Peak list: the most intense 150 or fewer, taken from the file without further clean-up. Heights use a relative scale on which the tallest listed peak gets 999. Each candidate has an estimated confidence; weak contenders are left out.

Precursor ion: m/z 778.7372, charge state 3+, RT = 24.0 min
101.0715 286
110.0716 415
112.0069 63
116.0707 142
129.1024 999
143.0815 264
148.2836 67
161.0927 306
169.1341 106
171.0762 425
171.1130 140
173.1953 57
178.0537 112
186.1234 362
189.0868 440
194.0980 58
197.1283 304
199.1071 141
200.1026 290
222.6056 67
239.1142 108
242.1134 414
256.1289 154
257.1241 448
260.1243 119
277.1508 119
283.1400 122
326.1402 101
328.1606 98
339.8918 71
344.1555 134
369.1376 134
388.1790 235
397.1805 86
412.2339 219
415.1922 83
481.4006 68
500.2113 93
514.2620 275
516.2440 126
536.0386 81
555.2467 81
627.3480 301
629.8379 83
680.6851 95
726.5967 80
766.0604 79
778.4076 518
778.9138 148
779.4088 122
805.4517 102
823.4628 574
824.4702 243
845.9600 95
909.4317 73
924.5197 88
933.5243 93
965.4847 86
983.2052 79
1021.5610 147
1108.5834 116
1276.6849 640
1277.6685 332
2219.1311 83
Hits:
- STAQQELDGKPASPTPVIVASHT [very high]
Elemental formula: C100H164N28O36
Explained intensity: 65%
Bonds covered: 14 of 22
Source protein: Coatomer subunit beta' (COPB2, P35606)
Position in protein: 847-869
Protein's organism: Homo sapiens
Residues the ladder does not order: S1-T2, E6-K10, P11-A12, P16-V17, H22-T23
Ion assignments: y13 at 1276.6849; y8 at 823.4628; y2 at 257.1241; b2 at 189.0868; b2-H2O at 171.0762; immonium H at 110.0716; b3-H2O at 242.1134; internal GK at 186.1234; a2 at 161.0927; internal PV at 197.1283; y6 at 627.3480; internal AQ at 200.1026; immonium Q at 101.0715; y5 at 514.2620; y8+i at 824.4702; b4 at 388.1790; y8^2 at 412.2339; internal PAS at 256.1289; y10 at 1021.5610; internal PT at 199.1071; internal VA at 171.1130; y3 at 344.1555; b5 at 516.2440; b3 at 260.1243; y11 at 1108.5834; y2-H2O at 239.1142; internal PV-CO at 169.1341; y8-H2O at 805.4517; y3-H2O at 326.1402; internal AQQ at 328.1606; y9 at 924.5197; y4-H2O at 397.1805; y19-NH3^2 at 965.4847; y4 at 415.1922; y13-H2O^2 at 629.8379

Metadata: Sampled organism(s): Homo sapiens. Fragmentation mode: HCD.